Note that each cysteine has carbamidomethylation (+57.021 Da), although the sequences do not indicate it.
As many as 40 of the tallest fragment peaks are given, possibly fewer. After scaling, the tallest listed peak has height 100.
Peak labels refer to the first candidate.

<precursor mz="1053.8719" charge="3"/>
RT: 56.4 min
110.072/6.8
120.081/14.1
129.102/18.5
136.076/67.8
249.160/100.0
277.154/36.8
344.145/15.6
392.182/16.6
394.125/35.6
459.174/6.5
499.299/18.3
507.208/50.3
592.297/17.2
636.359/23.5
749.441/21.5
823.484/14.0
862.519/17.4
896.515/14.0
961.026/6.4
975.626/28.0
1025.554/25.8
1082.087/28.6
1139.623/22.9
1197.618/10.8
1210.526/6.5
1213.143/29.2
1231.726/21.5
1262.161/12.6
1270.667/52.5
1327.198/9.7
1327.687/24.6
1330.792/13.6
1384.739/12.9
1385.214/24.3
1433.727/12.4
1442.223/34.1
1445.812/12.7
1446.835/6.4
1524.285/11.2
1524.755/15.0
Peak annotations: [(499.299, "y4"), (636.359, "y5 +H"), (749.441, "y6 +L"), (862.519, "y7 +L"), (975.626, "y8 +I"), (1231.726, "y11 +GAQ"), (1330.792, "y12 +V"), (1445.812, "y13 +D"), (896.515, "y16^2+ +FAK"), (961.026, "y17^2+ +E"), (1025.554, "y18^2+ +E"), (1082.087, "y19^2+ +I"), (1139.623, "y20^2+ +D"), (1213.143, "y21^2+ +F"), (1270.667, "y22^2+ +D"), (1327.198, "y23^2+ +I"), (1384.739, "y24^2+ +D"), (1442.223, "y25^2+ +D"), (277.154, "b2 +LY"), (392.182, "b3 +D"), (507.208, "b4 +D"), (129.102, "y1-H2O"), (1262.161, "y22-NH3^2+"), (1433.727, "y25-NH3^2+"), (249.160, "a2"), (344.145, "internal-DDI"), (394.125, "internal-YDD"), (459.174, "internal-DDID"), (110.072, "imm H"), (120.081, "imm F"), (136.076, "imm Y")]
Candidate: LYDDIDFDIEEFAKDVGAQILLHSHKK
Certainty: almost certain
Elemental formula: C144H219N35O45
Monoisotopic mass: 3158.5924 Da
Precursor error: +0.5 ppm
Share of listed intensity explained: 86%
Cleavages seen: 18 of 26
Protein: Cytosolic non-specific dipeptidase (CNDP2, Q96KP4)
Observed mass: 3158.594 Da
Residues the ladder does not order: L1-Y2, F12-K14, G17-Q19, S24-K27

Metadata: Species of origin: Homo sapiens. Protease for the digest: trypsin. The fragmentation method was HCD.